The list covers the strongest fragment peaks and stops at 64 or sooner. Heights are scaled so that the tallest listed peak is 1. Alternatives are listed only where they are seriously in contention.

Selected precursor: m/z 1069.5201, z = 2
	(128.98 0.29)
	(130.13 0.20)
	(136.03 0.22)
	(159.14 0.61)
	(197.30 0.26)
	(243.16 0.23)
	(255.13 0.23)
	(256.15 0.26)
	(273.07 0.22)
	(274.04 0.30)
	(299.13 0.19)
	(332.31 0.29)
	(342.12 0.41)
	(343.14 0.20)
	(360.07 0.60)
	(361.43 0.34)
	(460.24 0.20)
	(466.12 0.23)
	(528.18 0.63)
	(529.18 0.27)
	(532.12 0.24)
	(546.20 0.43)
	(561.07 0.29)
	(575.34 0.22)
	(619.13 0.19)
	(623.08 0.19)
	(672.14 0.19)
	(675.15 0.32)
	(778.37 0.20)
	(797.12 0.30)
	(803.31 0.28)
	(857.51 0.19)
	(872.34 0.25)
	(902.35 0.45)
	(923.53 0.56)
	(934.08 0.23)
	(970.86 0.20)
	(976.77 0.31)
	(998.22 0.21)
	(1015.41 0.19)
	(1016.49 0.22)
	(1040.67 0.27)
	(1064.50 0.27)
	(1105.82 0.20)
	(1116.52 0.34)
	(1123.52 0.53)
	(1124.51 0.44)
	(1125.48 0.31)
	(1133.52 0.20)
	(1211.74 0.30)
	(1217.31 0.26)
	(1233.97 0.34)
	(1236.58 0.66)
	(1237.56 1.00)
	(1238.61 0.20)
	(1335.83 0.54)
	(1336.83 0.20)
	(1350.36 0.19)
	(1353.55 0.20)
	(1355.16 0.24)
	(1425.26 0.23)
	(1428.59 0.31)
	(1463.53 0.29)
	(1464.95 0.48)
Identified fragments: 923.53 y8, 1123.52 y10 +SI, 1236.58 y11 +L, 1335.83 y12 +V, 797.12 y14^2+ +EQ, 273.07 b2 +(+42.01)-TE, 360.07 b3 +S, 546.20 b4 +W, 675.15 b5 +E, 803.31 b6 +Q, 902.35 b7 +V, 1015.41 b8 +L, 128.98 y1-H2O, 575.34 y5-NH3, 255.13 b2-H2O, 342.12 b3-H2O, 528.18 b4-H2O, 159.14 imm(W), 529.18 b4-H2O iso1, 1124.51 y10 iso1, 1336.83 y12 iso1
Rank 1: (+42.01)-TESWEQVLSISEDKVSMK
Est. probability: 99%
Mods: acetylation on the N-terminus; Calculated mass: 2137.0249 Da; Bonds covered: 8 of 17; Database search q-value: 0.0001; Measured neutral mass: 2137.026 Da; Stretches of unproven order: T1-E2, S9-I10, S11-K18

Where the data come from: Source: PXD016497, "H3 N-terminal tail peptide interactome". In terms of species, the sample is from Xenopus laevis. Sample conditions: material: egg extract; extract: biotinylated H3.3 N-terminal tail peptide pull-down, streptavidin beads. Digestion of the proteins employed trypsin. Instrument used: Orbitrap Fusion. Fragmentation used: HCD. MS2 resolution: low (0.5 m/z tolerance).